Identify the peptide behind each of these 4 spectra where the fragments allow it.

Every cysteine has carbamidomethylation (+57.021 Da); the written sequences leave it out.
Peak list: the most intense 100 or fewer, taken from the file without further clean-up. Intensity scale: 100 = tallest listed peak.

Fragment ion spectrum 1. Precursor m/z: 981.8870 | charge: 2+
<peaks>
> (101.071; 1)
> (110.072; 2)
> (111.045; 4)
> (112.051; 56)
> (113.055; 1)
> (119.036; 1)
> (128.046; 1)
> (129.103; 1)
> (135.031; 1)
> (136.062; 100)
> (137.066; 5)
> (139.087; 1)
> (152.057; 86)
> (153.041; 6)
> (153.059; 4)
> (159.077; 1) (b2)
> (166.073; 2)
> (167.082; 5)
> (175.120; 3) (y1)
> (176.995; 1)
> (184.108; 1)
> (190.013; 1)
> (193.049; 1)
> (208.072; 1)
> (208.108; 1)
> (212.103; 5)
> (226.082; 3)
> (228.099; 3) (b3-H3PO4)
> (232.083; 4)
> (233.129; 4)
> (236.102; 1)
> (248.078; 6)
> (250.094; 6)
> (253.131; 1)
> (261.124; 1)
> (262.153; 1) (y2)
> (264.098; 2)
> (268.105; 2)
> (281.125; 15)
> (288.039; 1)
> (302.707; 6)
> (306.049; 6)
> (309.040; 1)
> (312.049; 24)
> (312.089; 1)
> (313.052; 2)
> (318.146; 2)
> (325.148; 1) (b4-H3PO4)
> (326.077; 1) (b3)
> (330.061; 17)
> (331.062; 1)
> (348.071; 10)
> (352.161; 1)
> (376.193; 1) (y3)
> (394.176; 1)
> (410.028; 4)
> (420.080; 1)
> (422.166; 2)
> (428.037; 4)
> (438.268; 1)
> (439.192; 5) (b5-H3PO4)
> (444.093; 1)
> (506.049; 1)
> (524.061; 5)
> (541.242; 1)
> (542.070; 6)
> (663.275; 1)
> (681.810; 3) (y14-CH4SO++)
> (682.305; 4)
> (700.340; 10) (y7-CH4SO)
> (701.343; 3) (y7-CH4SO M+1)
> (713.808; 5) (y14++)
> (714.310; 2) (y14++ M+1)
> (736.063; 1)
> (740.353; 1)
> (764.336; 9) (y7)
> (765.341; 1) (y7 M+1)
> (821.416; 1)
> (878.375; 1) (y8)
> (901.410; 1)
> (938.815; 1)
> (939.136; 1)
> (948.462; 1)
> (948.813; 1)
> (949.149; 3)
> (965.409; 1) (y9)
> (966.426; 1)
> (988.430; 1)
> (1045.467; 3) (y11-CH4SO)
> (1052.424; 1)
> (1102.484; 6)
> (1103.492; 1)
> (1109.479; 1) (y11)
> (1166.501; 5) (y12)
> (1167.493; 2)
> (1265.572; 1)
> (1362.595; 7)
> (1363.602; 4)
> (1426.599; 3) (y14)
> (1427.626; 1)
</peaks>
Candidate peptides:
  SAS(ph)PNPYGGSSNPGSM(ox)NSR - more likely than not
  S(ph)ASPNPYGGSSNPGSM(ox)NSR - less likely
Same sequence; the site is what is uncertain.
Protein's organism: Neurospora crassa

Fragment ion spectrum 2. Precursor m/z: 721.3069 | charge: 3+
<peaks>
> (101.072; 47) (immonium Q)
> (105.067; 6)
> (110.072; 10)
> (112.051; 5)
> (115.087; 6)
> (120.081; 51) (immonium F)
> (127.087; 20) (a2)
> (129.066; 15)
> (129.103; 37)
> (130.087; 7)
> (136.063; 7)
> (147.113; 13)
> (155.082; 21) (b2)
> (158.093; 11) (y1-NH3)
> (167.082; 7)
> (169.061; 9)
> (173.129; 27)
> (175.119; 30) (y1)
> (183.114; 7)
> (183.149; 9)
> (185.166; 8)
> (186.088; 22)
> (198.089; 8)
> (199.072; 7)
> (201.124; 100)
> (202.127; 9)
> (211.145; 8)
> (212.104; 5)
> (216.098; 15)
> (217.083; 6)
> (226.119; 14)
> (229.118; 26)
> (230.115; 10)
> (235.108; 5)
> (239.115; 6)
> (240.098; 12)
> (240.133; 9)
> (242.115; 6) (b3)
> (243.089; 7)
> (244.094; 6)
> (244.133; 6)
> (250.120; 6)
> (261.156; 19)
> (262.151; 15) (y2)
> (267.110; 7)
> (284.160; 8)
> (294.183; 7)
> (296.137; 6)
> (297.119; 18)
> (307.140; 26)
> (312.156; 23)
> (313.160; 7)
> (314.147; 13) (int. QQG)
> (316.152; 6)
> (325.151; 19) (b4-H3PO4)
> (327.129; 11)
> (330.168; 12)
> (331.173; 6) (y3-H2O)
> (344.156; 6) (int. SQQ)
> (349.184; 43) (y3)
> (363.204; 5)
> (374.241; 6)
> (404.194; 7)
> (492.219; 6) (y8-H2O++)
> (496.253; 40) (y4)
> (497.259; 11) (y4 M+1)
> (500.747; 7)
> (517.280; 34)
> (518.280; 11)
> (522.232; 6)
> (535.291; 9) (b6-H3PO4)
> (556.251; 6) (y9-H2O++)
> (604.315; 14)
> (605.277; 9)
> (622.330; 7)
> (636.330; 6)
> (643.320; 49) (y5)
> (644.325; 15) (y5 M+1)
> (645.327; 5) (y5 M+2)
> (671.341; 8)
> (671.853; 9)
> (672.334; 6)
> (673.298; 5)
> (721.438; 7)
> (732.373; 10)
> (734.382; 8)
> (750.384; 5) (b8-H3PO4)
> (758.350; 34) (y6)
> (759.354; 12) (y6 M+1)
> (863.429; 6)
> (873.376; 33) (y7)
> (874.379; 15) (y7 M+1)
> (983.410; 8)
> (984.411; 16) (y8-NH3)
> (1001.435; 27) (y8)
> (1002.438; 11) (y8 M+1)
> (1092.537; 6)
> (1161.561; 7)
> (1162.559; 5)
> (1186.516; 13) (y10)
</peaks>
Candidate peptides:
  GPST(ph)PLSQQGQQDDFFSSR - about even
  GPSTPLS(ph)QQGQQDDFFSSR - less likely
  GPS(ph)TPLSQQGQQDDFFSSR - less likely
Same sequence; the site is what is uncertain.
Protein's organism: Neurospora crassa

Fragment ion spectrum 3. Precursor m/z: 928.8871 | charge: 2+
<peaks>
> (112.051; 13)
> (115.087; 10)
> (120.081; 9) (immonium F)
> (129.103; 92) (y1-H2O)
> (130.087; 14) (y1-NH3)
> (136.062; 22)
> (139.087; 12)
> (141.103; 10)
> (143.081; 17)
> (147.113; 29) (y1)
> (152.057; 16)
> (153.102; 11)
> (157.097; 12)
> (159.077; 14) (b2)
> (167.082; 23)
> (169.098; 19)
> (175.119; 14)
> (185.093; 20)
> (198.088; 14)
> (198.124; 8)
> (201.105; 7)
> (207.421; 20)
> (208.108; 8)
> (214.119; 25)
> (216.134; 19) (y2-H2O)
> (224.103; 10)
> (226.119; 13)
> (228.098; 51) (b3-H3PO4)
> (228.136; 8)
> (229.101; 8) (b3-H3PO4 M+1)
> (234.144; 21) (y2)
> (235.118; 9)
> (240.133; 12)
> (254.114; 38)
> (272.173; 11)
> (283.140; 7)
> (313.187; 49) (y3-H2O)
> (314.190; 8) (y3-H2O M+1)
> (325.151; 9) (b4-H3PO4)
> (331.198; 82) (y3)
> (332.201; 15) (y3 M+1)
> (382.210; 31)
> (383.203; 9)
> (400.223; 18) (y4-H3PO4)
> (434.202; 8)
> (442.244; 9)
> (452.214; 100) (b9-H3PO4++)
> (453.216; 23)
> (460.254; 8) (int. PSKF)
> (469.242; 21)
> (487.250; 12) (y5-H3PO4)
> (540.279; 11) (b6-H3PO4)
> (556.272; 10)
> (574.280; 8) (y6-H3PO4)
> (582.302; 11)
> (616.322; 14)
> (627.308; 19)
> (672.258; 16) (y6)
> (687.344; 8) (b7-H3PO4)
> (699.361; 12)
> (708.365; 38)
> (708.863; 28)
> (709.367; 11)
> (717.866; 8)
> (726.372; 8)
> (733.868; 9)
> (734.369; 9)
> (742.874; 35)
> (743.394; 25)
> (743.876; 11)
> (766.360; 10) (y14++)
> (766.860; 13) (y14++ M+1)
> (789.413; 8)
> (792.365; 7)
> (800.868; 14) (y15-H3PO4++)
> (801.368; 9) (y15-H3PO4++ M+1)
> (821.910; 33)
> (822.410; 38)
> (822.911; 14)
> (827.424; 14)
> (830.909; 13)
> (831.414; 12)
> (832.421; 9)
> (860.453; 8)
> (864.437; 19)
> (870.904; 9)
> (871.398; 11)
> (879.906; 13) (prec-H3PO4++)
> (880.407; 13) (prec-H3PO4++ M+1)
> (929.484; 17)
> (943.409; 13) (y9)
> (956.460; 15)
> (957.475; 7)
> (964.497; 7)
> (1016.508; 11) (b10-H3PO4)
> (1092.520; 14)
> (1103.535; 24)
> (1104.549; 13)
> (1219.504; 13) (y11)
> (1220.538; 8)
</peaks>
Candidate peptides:
  SAS(ph)PSKFESLASSS(ph)PSK - highly likely
Protein's organism: Neurospora crassa

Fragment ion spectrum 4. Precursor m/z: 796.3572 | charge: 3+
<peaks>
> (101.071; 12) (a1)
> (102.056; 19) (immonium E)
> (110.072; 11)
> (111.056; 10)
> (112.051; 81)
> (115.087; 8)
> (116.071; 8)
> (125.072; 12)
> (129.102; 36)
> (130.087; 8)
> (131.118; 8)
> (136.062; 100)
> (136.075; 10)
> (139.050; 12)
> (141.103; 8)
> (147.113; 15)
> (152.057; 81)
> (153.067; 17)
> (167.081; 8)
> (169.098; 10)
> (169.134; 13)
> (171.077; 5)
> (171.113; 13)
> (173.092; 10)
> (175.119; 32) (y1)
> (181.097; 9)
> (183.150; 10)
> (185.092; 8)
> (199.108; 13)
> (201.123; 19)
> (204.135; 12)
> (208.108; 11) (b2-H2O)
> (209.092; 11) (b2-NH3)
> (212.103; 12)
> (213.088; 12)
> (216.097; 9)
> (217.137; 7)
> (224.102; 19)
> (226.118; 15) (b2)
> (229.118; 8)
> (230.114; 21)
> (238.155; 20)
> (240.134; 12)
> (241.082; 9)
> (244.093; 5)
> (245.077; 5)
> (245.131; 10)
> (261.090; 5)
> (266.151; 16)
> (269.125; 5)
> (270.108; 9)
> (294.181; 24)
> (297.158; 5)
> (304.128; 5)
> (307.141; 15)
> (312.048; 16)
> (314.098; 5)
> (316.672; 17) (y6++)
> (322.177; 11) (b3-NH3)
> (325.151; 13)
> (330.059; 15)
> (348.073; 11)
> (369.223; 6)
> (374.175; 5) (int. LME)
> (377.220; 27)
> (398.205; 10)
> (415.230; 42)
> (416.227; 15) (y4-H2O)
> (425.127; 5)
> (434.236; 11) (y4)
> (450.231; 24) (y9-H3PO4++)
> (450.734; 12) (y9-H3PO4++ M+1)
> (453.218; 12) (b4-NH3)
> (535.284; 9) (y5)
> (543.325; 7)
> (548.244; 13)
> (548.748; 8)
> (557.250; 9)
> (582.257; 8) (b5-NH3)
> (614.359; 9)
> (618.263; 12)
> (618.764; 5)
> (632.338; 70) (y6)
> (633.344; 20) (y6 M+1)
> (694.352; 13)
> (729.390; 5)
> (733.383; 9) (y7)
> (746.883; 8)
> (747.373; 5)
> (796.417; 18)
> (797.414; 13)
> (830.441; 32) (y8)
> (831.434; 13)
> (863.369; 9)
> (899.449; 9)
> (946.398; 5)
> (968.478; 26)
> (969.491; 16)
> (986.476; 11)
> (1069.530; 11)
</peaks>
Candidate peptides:
  QPLMETTDNTATSS(ph)PTPTSTAR - more likely than not
  QPLMET(ph)TDNTATSSPTPTSTAR - less likely
Same sequence; the site is what is uncertain.

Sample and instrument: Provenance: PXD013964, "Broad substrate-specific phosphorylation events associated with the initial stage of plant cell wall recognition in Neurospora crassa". Sample source (organism): Neurospora crassa. Enzyme: trypsin. The spectra were recorded on Q Exactive.